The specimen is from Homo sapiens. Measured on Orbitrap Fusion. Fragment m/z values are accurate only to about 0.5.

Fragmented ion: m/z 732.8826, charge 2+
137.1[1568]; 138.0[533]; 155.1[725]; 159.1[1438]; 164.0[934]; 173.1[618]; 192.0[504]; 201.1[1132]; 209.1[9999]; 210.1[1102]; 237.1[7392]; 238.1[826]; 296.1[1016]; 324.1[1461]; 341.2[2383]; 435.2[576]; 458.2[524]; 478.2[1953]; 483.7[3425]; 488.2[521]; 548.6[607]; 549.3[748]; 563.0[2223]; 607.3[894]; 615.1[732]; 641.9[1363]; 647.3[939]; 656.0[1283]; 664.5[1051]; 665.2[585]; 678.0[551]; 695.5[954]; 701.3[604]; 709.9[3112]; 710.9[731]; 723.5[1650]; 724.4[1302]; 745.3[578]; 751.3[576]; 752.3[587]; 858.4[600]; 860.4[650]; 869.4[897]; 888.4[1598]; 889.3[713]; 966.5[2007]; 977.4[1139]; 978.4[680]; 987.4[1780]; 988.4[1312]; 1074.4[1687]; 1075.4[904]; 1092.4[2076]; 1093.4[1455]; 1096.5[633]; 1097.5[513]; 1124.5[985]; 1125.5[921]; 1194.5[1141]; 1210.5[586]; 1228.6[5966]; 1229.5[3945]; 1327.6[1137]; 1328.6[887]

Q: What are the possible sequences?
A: HVK(+8.01)DEQIEHWK(+8.01)
Confidence: very high, 99%

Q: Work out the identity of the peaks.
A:
- y1-H2O, 137.1
- y1, 155.1
- imm W, 159.1
- a2, 209.1
- b2, 237.1
- y2-NH3, 324.1
- y2, 341.2
- y3, 478.2
- b4, 488.2
- b9²⁺, 563.0
- y4, 607.3
- y10²⁺, 664.5
- b6, 745.3
- b7, 858.4
- y7, 977.4
- y7 M+1, 978.4
- b8, 987.4
- b8 M+1, 988.4
- y8-H2O, 1074.4
- y8-H2O M+1, 1075.4
- y8, 1092.4
- y8 M+1, 1093.4
- a9, 1096.5
- b9, 1124.5
- y9-H2O, 1210.5
- y9, 1228.6
- y9 M+1, 1229.5
- y10, 1327.6
- y10 M+1, 1328.6

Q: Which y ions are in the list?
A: y1, y2, y3, y4, y7, y8, y9 and y10.

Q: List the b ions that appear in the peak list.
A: b2, b4, b6, b7, b8 and b9.